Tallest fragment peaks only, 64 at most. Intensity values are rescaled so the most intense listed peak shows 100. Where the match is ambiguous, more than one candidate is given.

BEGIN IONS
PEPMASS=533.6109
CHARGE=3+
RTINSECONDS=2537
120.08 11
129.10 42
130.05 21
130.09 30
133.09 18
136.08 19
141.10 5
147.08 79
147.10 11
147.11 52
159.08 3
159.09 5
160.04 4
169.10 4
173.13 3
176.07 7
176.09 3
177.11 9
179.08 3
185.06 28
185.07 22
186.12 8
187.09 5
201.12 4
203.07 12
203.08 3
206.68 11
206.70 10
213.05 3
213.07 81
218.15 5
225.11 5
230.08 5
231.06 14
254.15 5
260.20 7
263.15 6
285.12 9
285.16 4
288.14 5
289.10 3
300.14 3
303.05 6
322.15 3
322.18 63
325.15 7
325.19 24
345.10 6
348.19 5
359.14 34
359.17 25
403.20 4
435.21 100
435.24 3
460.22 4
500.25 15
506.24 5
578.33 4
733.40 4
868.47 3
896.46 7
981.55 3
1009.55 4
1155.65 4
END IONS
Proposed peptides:
1. DDNVTQVRTFYLK, 0.75
2. none of these, 0.25
Fragment matches:
  147.11 y1
  260.20 y2
  1155.65 y9
  578.33 y9++
  231.06 b2
  345.10 b3
  129.10 y1-H2O
  130.09 y1-NH3
  733.40 y12-H2O++
  213.05 b2-H2O
  506.24 b9-H2O++
  203.07 a2
  120.08 imm F
  136.08 imm Y

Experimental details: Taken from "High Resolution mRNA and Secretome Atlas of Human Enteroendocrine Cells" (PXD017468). In terms of species, the sample is from Homo sapiens. Experimental condition: material: organoid conditioned medium; treatment: forskolin; dose: 10 µM; time: 24 h secretion after 5 days differentiation; extract: 10 kDa filtrate, endogenous peptides. Peptides were generated by digestion with trypsin. Acquired on Q Exactive HF with HCD.